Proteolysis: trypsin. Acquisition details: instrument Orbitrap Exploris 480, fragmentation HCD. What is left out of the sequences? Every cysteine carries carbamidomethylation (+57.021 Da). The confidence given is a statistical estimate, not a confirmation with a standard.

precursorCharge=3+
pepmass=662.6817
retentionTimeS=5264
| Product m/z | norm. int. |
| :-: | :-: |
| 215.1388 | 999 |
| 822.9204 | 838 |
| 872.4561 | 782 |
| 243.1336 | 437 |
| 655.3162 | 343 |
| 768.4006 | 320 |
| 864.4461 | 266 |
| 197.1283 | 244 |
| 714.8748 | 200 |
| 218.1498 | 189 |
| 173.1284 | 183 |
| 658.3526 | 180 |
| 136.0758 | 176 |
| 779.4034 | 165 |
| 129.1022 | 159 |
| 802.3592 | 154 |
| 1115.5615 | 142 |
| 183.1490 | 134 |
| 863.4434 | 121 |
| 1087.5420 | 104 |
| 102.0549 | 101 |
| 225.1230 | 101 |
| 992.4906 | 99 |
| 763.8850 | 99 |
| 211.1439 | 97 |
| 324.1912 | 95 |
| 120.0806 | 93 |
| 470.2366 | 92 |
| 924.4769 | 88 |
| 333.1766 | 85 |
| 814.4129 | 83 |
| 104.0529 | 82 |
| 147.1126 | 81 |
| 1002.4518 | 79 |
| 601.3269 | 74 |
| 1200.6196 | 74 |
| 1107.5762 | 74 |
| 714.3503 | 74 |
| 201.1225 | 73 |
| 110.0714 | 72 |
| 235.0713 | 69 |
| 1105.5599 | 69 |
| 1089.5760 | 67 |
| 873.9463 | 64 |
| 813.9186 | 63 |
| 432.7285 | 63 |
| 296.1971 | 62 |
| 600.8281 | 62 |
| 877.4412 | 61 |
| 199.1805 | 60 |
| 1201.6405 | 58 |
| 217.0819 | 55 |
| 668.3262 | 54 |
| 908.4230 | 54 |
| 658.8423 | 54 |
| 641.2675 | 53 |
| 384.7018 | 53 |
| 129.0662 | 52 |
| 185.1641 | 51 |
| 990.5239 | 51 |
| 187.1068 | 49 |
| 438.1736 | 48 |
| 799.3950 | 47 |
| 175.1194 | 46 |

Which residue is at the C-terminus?
Lysine, written K.

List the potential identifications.
EIVSELDRYIIGQHDAK
Probability: 99%

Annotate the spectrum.
- a1, 102.0549
- H immonium, 110.0714
- y1-H2O, 129.1022
- Y immonium, 136.0758
- y1, 147.1126
- int. VS, 187.1068
- y2-NH3, 201.1225
- a2, 215.1388
- int. SE, 217.0819
- y2, 218.1498
- b2-H2O, 225.1230
- b2, 243.1336
- b3-H2O, 324.1912
- y3, 333.1766
- y7++, 384.7018
- y8-NH3++, 432.7285
- int. GQHD, 438.1736
- y4, 470.2366
- y10++, 600.8281
- y10++ iso1, 601.3269
- y6, 655.3162
- y7, 768.4006
- y13++, 779.4034
- y14-H2O++, 813.9186
- y14-NH3++, 814.4129
- y14++, 822.9204
- y15-H2O++, 863.4434
- y15++, 872.4561
- b8-H2O, 924.4769
- b9-H2O, 1087.5420
- b9, 1105.5599
- b10-H2O, 1200.6196

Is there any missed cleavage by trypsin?
1 in total, after R8.

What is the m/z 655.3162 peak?
The m/z 655.3162 peak is y6, meaning the last 6 residues (GQHDAK), charge 1+.